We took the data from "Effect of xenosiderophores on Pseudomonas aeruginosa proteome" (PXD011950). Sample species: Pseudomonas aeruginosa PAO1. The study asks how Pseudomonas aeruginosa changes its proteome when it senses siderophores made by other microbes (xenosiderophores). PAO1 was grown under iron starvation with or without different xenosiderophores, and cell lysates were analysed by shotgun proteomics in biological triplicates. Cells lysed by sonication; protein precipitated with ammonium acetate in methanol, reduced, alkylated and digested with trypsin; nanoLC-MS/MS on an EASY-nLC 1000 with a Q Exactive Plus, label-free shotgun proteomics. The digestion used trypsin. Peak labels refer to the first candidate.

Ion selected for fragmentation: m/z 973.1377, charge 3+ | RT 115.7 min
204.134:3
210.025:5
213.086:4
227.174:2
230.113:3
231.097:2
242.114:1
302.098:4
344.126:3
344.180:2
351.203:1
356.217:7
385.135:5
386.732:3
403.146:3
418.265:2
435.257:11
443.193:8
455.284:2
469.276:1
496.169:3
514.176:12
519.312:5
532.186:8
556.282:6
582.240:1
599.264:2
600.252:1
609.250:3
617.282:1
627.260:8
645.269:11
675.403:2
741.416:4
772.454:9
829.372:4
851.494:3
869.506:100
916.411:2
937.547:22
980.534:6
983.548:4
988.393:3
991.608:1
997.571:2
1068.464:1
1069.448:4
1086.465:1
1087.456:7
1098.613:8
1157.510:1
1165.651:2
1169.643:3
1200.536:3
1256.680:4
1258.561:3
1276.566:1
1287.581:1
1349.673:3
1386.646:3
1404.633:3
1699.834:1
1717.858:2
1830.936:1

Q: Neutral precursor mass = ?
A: It comes to 2916.391 Da, via (m/z − 1.00728) × 3.

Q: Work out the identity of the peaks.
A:
y_2+ 204.13
y_4+ 418.27
y_5+ 519.31
y_7+ 675.40
y_8+ 772.45
y_8++ 386.73
y_9+ 869.51
y_9++ 435.26
y_10+ 997.57
y_11+ 1098.61
y_12+ 1169.64
y_13+ 1256.68
y_18+ 1717.86
y_19+ 1830.94
b_3+ 302.10
b_4+ 403.15
b_5+ 532.19
b_6+ 645.27
b_9+ 988.39
b_10+ 1087.46
b_11+ 1200.54
b_12+ 1287.58
y_9-H2O+ 851.49
y_10-NH3+ 980.53
y_18-H2O+ 1699.83
b_4-H2O+ 385.14
b_5-H2O+ 514.18
b_6-H2O+ 627.26
b_10-H2O+ 1069.45
internal PD 213.09
internal TQ 230.11
internal ET 231.10
internal PDM 344.13
internal TEL 344.18
internal PPGV 351.20
internal PDMV 443.19
internal PDMVI 556.28

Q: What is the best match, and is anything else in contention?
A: {"DGETELPDMVISGESTSATQPPGVTTLGK": "99%"}

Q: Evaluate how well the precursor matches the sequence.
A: Against the calculated m/z of 973.1376, the error is +0.1 ppm.

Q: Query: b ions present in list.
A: b3, b4, b5, b6, b9, b10, b11 and b12.